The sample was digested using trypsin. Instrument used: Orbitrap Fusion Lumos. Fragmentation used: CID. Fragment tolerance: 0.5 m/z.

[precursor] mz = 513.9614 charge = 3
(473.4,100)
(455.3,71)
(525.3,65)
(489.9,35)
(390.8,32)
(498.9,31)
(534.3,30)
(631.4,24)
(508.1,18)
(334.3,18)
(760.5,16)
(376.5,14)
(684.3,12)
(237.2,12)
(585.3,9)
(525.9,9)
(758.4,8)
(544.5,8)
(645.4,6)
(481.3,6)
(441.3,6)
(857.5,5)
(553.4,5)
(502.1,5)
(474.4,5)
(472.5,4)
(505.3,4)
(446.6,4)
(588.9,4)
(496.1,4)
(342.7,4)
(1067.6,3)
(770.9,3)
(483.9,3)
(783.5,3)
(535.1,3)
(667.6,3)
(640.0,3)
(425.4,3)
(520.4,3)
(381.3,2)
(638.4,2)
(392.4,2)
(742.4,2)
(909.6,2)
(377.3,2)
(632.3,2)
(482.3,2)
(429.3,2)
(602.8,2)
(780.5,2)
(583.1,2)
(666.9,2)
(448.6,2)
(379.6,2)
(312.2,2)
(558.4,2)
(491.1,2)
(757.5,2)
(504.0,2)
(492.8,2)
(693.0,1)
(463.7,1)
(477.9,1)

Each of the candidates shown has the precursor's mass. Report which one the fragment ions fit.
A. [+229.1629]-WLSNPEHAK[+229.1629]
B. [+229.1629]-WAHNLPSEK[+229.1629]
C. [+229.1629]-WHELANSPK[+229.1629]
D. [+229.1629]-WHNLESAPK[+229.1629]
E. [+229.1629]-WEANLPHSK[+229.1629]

The answer is D. Looking at matched b and y ions, we get 2 for A, 5 for B, 8 for C, 17 for D and 3 for E.

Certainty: very high, 99%
Peaks accounted for: 237.2 is y2(2+), 334.3 is b3(2+), 376.5 is y1, 377.3 is y1+i, 390.8 is b4(2+), 455.3 is b5(2+), 473.4 is y2, 474.4 is y2+i, 489.9 is b6-18(2+), 498.9 is b6(2+), 508.1 is prec-18(3+), 525.3 is a2 or b7-18(2+), 534.3 is b7(2+), 544.5 is y3, 553.4 is b2, 631.4 is y4, 632.3 is y4+i, 760.5 is y5, 909.6 is b5, 1067.6 is b7